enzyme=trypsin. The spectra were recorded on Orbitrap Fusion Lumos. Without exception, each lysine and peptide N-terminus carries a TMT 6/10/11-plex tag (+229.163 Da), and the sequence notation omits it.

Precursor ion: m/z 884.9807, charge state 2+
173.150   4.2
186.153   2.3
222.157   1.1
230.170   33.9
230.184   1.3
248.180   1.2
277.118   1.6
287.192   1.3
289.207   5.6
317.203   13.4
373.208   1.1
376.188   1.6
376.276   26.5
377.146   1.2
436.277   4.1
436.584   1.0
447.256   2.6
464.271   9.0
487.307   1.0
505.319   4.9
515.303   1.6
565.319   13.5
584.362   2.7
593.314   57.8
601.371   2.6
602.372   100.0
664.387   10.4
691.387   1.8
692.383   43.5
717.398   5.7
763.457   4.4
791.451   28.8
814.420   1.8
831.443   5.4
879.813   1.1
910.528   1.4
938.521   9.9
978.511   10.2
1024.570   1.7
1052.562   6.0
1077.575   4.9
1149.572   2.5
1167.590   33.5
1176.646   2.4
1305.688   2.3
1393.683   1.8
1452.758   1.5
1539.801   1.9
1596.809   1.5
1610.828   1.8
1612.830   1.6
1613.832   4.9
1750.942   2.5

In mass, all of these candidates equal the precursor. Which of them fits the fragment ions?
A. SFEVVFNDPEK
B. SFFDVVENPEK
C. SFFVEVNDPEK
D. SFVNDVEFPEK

A, which is SFEVVFNDPEK. Matched b and y ions by option: 19 for A, 9 for B, 13 for C and 9 for D.

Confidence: 0.99
Assigned peaks:
- 602.372: y3
- 593.314: b3
- 692.383: b4
- 230.170: tag ion
- 1167.590: b8
- 791.451: b5
- 376.276: y1
- 565.319: a3
- 317.203: b1
- 664.387: a4
- 978.511: y6
- 938.521: b6
- 464.271: b2
- 1052.562: b7
- 717.398: y4
- 289.207: a1
- 831.443: y5
- 1077.575: y7
- 505.319: y2
- 763.457: a5
- 436.277: a2
- 584.362: y3-H2O
- 1149.572: b8-H2O
- 1176.646: y8
- 1305.688: y9
- 814.420: y5-NH3
- 1393.683: b10
- 1024.570: a7
- 277.118: FE internal
- 376.188: FEV internal
- 1452.758: y10
- 910.528: a6
- 377.146: FND internal
- 487.307: y2-H2O